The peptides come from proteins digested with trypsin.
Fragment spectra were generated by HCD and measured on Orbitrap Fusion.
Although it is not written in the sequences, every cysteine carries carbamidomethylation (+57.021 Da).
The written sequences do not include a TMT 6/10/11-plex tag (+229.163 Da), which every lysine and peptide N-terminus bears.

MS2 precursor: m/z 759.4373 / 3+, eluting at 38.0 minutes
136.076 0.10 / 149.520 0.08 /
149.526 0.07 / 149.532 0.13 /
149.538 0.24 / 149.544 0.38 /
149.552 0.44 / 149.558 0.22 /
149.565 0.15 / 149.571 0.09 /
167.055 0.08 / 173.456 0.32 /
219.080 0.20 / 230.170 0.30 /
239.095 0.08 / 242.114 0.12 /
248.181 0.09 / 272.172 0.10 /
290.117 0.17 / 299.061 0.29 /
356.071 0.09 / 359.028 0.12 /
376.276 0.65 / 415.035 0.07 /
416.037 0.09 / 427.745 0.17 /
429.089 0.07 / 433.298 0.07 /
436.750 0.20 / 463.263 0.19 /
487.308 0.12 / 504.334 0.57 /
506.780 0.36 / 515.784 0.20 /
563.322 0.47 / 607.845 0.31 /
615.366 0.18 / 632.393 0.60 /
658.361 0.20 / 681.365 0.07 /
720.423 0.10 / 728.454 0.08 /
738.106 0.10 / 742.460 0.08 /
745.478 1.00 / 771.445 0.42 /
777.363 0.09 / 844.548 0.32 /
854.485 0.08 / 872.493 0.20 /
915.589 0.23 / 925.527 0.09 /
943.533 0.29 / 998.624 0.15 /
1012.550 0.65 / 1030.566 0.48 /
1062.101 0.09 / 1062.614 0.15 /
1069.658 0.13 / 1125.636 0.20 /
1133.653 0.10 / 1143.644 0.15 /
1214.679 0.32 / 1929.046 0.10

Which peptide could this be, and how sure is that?
ALEDITASIAM[+15.9949]AVIQQK
Confidence: secure, 99%

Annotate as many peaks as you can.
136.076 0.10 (unassigned) / 149.520 0.08 (unassigned) /
149.526 0.07 (unassigned) / 149.532 0.13 (unassigned) /
149.538 0.24 (unassigned) / 149.544 0.38 (unassigned) /
149.552 0.44 (unassigned) / 149.558 0.22 (unassigned) /
149.565 0.15 (unassigned) / 149.571 0.09 (unassigned) /
167.055 0.08 (unassigned) / 173.456 0.32 (unassigned) /
219.080 0.20 (AM[+15.9949] internal) / 230.170 0.30 (whole tag) /
239.095 0.08 (unassigned) / 242.114 0.12 (unassigned) /
248.181 0.09 (unassigned) / 272.172 0.10 (unassigned) /
290.117 0.17 (AM[+15.9949]A internal) / 299.061 0.29 (unassigned) /
356.071 0.09 (unassigned) / 359.028 0.12 (unassigned) /
376.276 0.65 (y1) / 415.035 0.07 (unassigned) /
416.037 0.09 (unassigned) / 427.745 0.17 (unassigned) /
429.089 0.07 (unassigned) / 433.298 0.07 (unassigned) /
436.750 0.20 (unassigned) / 463.263 0.19 (unassigned) /
487.308 0.12 (y2-NH3) / 504.334 0.57 (y2) /
506.780 0.36 (unassigned) / 515.784 0.20 (unassigned) /
563.322 0.47 (unassigned) / 607.845 0.31 (unassigned) /
615.366 0.18 (y3-NH3) / 632.393 0.60 (y3) /
658.361 0.20 (b4) / 681.365 0.07 (unassigned) /
720.423 0.10 (unassigned) / 728.454 0.08 (y4-NH3) /
738.106 0.10 (precursor-CH4SO^3+) / 742.460 0.08 (unassigned) /
745.478 1.00 (y4) / 771.445 0.42 (b5) /
777.363 0.09 (unassigned) / 844.548 0.32 (y5) /
854.485 0.08 (b6-H2O) / 872.493 0.20 (b6) /
915.589 0.23 (y6) / 925.527 0.09 (b7-H2O) /
943.533 0.29 (b7) / 998.624 0.15 (y7-CH4SO) /
1012.550 0.65 (b8-H2O) / 1030.566 0.48 (b8) /
1062.101 0.09 (unassigned) / 1062.614 0.15 (y7) /
1069.658 0.13 (y8-CH4SO) / 1125.636 0.20 (b9-H2O) /
1133.653 0.10 (y8) / 1143.644 0.15 (b9) /
1214.679 0.32 (b10) / 1929.046 0.10 (unassigned)

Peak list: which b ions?
b4, b5, b6, b7, b8, b9 and b10.

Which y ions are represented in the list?
y1, y2, y3, y4, y5, y6, y7 and y8.

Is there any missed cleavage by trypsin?
None were missed.

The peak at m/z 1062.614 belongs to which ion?
The ion observed at m/z 1062.614 is y7. It represents the last 7 residues (MAVIQQK), charge 1+.